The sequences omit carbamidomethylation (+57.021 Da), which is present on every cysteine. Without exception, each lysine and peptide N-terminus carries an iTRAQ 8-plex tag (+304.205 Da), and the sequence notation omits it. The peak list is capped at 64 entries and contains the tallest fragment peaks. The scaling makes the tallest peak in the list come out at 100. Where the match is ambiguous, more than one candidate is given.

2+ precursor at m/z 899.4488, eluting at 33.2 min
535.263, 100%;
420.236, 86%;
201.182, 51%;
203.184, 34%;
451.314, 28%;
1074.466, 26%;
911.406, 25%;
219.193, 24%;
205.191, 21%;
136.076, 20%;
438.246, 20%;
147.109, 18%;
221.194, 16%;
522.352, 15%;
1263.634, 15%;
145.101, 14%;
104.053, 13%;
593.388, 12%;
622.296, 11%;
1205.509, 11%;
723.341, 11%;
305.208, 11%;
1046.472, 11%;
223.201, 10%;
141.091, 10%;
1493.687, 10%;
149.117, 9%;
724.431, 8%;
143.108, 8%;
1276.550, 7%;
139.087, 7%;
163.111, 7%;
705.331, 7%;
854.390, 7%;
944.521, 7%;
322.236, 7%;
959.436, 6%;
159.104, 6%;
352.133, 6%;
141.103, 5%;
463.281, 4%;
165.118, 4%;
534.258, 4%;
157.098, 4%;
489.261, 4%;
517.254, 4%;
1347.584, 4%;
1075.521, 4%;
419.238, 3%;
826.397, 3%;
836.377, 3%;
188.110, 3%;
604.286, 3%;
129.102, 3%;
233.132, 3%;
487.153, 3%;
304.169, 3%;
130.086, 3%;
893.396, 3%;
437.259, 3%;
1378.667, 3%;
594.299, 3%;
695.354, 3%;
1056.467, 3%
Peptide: DN[+0.9840]STMGYMAAK [secure]
PTMs: deamidation on N2 | Theoretical neutral mass: 1796.8898 Da | Error: -3.8 ppm | Observed mass: 1796.883 Da | Residues the ladder does not order: none
Explained peaks:
| m/z | ion |
|---|---|
| 104.053 | imm(M) |
| 136.076 | imm(Y) |
| 352.133 | MGY internal |
| 420.236 | b1 |
| 451.314 | y1 |
| 517.254 | b2-H2O |
| 522.352 | y2 |
| 535.263 | b2 |
| 593.388 | y3 |
| 594.299 | a3 |
| 604.286 | b3-H2O |
| 622.296 | b3 |
| 695.354 | a4 |
| 705.331 | b4-H2O |
| 723.341 | b4 |
| 724.431 | y4 |
| 836.377 | b5-H2O |
| 854.390 | b5 |
| 893.396 | b6-H2O |
| 911.406 | b6 |
| 944.521 | y6 |
| 1046.472 | a7 |
| 1056.467 | b7-H2O |
| 1074.466 | b7 |
| 1205.509 | b8 |
| 1263.634 | y9 |
| 1276.550 | b9 |
| 1347.584 | b10 |
| 1378.667 | y10 |

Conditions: The sample under study is from Capra hircus. Protein digestion was performed with trypsin. Instrument of acquisition: Q Exactive HF.